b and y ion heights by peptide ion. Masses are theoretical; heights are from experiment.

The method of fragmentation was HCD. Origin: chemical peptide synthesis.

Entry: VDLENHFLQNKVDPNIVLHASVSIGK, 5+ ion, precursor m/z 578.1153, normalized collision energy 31
667.893: 100 = y13(2+)
798.447: 74 = y8
661.388: 74 = y7
204.134: 67 = y2
215.103: 62 = b2
399.727: 59 = y8(2+)
725.407: 50 = y14(2+)
590.351: 46 = y6
911.531: 44 = y9
669.844: 39 = b11(2+)
147.113: 37 = y1
404.250: 27 = y4
774.941: 25 = y15(2+)
882.439: 24 = b15(2+)
1010.599: 23 = y10
456.269: 19 = y9(2+)
619.367: 14 = y12(2+)
445.598: 12 = y13(3+)
776.891: 11 = b13(2+)
938.981: 11 = b16(2+)
825.418: 10 = b14(2+)
317.218: 10 = y3
505.803: 10 = y10(2+)
772.766: 10 = y21(3+)
853.794: 10 = y23(3+)
678.057: 9 = y19(3+)
727.079: 8 = y20(3+)
828.440: 7 = b22(3+)
810.780: 7 = y22(3+)
559.661: 7 = y16(3+)
1334.779: 6 = y13
518.263: 6 = b13(3+)
503.319: 6 = y5
896.010: 6 = y17(2+)
548.775: 5 = b9(2+)
1096.542: 5 = b9
328.187: 5 = b3
597.676: 5 = y17(3+)
708.331: 4 = b6
159.113: 4 = y3(2+)

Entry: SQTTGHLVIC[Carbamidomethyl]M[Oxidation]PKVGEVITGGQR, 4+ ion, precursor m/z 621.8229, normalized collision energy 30
518.268: 100 = y5
417.220: 49 = y4
216.098: 24 = b2
877.932: 19 = b16(2+)
631.352: 15 = y6
360.199: 14 = y3
937.510: 14 = b9
824.426: 13 = b8
927.466: 13 = b17(2+)
175.119: 12 = y1
1244.576: 10 = b11
730.421: 9 = y7
757.065: 9 = y21(3+)
259.638: 9 = y5(2+)
916.485: 7 = y9
725.358: 6 = b7
830.929: 6 = y15(2+)
880.463: 6 = y16(2+)

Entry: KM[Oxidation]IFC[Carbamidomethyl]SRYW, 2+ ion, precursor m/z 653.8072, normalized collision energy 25
1031.477: 100 = y7
1178.512: 81 = y8
918.393: 68 = y6
771.324: 39 = y5
276.138: 34 = b2
589.760: 27 = y8(2+)
551.762: 21 = b8(2+)
389.222: 19 = b3
470.231: 17 = b7(2+)
611.294: 17 = y4
205.097: 10 = y1
524.262: 9 = y3
939.454: 8 = b7
536.290: 7 = b4
368.160: 7 = y2

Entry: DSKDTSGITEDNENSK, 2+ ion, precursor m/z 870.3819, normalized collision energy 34
936.391: 100 = y8
446.188: 64 = b4
1106.496: 55 = y10
1193.528: 54 = y11
591.273: 49 = y5
1409.603: 47 = y13
1294.576: 41 = y12
706.300: 38 = y6
348.188: 37 = y3
234.145: 32 = y2
331.161: 28 = b3
547.236: 26 = b5
769.352: 24 = y14(2+)
835.343: 24 = y7
812.868: 23 = y15(2+)
804.373: 18 = b8
1049.475: 17 = y9
477.230: 15 = y4
147.113: 14 = y1
1392.576: 14 = b13
634.268: 13 = b6
1149.491: 8 = b11
905.421: 6 = b9
1034.464: 6 = b10
691.289: 5 = b7
203.066: 3 = b2

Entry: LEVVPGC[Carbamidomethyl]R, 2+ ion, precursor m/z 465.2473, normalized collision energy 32
489.224: 100 = y4
243.134: 73 = b2
687.361: 49 = y6
588.292: 26 = y5
342.202: 23 = b3
245.116: 12 = y4(2+)
816.403: 8 = y7
175.119: 5 = y1
392.171: 3 = y3
335.150: 1 = y2
294.650: 1 = y5(2+)
441.271: 1 = b4

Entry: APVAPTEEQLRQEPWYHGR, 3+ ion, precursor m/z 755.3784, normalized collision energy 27
963.466: 100 = y15(2+)
998.985: 47 = y16(2+)
1048.519: 28 = y17(2+)
268.166: 20 = b3
339.203: 17 = b4
169.097: 11 = b2
914.940: 5 = y14(2+)
815.395: 5 = y6
799.895: 3 = y12(2+)
1097.045: 3 = y18(2+)
735.373: 2 = y11(2+)
864.416: 2 = y13(2+)
175.119: 1 = y1
725.370: 1 = b13(2+)
614.802: 1 = y9(2+)
408.201: 1 = y6(2+)
718.342: 1 = y5
671.344: 1 = y10(2+)
1732.865: 1 = b15

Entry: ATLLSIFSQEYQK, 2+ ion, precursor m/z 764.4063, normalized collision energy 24
929.436: 100 = y7
1129.552: 96 = y9
678.364: 64 = y11(2+)
782.368: 45 = y6
1042.520: 33 = y8
286.176: 32 = b3
399.260: 24 = b4
1242.636: 22 = y10
438.235: 15 = y3
695.336: 14 = y5
147.113: 13 = y1
567.277: 12 = y4
275.171: 12 = y2
486.292: 12 = b5
599.376: 8 = b6
173.092: 6 = b2
621.822: 4 = y10(2+)
1355.721: 3 = y11
1090.578: 3 = b10
746.445: 3 = b7

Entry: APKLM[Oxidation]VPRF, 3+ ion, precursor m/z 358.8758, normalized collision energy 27
502.292: 100 = y8(2+)
419.240: 61 = y3
453.765: 34 = y7(2+)
778.428: 32 = y6
166.086: 13 = y1
665.344: 12 = y5
518.309: 12 = y4
557.312: 7 = b5
906.523: 5 = y7
210.124: 4 = y3(2+)
410.276: 2 = b4
389.718: 2 = y6(2+)
322.187: 2 = y2
169.097: 1 = b2
297.192: 1 = b3
333.176: 1 = y5(2+)

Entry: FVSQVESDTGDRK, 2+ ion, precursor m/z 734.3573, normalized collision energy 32
907.412: 100 = y8
1221.571: 80 = y11
1006.480: 69 = y9
611.289: 69 = y11(2+)
247.144: 61 = b2
778.369: 54 = y7
576.310: 45 = y5
303.214: 28 = y2
462.235: 17 = b4
691.337: 16 = y6
1134.539: 14 = y10
334.176: 11 = b3
660.823: 10 = y12(2+)
503.744: 9 = y9(2+)
567.773: 8 = y10(2+)
561.303: 8 = b5
475.262: 8 = y4
147.113: 3 = y1
690.346: 2 = b6
1320.639: 2 = y12
1321.602: 2 = b12
454.209: 2 = y8(2+)
418.241: 2 = y3
892.405: 1 = b8
1165.501: 1 = b11
389.688: 1 = y7(2+)

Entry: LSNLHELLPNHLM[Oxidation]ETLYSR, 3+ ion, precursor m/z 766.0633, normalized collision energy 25
934.970: 100 = y15(2+)
688.835: 96 = y11(2+)
866.440: 64 = y14(2+)
745.377: 63 = y12(2+)
920.520: 44 = b8
915.424: 41 = y7
691.383: 40 = b12(2+)
634.841: 37 = b11(2+)
801.919: 36 = y13(2+)
807.436: 29 = b7
565.309: 27 = b5
315.166: 26 = b3
694.352: 21 = b6
1028.508: 20 = y8
768.389: 18 = y6
583.287: 18 = y9(2+)
991.512: 14 = y16(2+)
764.901: 8 = b13(2+)
1131.616: 8 = b10
428.250: 7 = b4
1048.533: 6 = y17(2+)
1376.663: 6 = y11
639.346: 5 = y5
514.758: 5 = y8(2+)
262.151: 4 = y2
640.309: 4 = y10(2+)

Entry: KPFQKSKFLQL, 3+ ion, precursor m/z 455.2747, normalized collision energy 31
132.102: 100 = y1
552.832: 70 = b9(2+)
226.155: 35 = b2
501.282: 28 = b4
616.861: 27 = b10(2+)
496.290: 22 = b8(2+)
496.300: 22 = y8(2+)
618.361: 22 = y10(2+)
716.409: 20 = b6
373.223: 15 = b3
629.377: 14 = b5
735.440: 14 = y6
260.160: 13 = y2
844.504: 12 = b7
991.572: 11 = b8
422.756: 6 = b7(2+)
358.708: 6 = b6(2+)
569.835: 4 = y9(2+)
648.408: 4 = y5

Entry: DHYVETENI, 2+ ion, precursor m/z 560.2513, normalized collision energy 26
874.358: 100 = b7
644.267: 96 = b5
988.401: 88 = b8
246.145: 75 = y2
745.315: 58 = b6
515.225: 58 = b4
132.102: 48 = y1
416.156: 46 = b3
253.093: 26 = b2
494.704: 8 = b8(2+)
437.682: 7 = b7(2+)